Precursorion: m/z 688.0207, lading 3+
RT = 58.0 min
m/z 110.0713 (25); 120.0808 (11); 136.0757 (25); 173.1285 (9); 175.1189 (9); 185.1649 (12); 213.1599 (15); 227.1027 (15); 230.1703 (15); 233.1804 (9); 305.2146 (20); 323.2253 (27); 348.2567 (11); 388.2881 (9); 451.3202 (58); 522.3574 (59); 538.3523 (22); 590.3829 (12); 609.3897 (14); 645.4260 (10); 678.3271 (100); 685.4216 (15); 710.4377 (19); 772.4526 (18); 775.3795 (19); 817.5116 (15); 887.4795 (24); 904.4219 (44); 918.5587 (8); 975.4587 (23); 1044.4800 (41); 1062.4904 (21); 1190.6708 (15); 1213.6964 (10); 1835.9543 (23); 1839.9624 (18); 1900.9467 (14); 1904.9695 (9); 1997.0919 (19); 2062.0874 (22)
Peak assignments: y1 451.3202; y2 522.3574; y3 685.4216; y4 772.4526; y5 887.4795; b3 678.3271; b4 775.3795; b5 904.4219; b6 975.4587; b7 1062.4904; b7-H2O 1044.4800; int. PE 227.1027; Imm-Y 136.0757; cleaved tag 305.2146
Suggested sequence: [+304.2071]-EEDPEASIDSYAK[+304.2071]
How sure: 0.99
Other contenders: none
Modifications: a TMTpro tag on the N-terminus and a TMTpro tag on K13; Precursor error: +0.2 ppm; Cleavages seen: 10 of 12; Protein's organism: Rattus norvegicus; Stretches of unproven order: E1-D3

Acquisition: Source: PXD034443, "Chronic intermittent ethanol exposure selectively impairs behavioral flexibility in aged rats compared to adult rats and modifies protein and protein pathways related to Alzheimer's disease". Sample: Rattus norvegicus. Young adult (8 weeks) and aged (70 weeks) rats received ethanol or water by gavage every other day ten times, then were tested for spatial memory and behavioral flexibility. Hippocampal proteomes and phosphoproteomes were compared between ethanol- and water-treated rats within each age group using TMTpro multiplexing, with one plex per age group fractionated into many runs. The sample: material: hippocampus; time: aged (70 weeks old at start); tmt mix: ethanol gavage and water gavage rats; fraction: 7. For digestion, trypsin was used. Spectrometer: Q Exactive HF.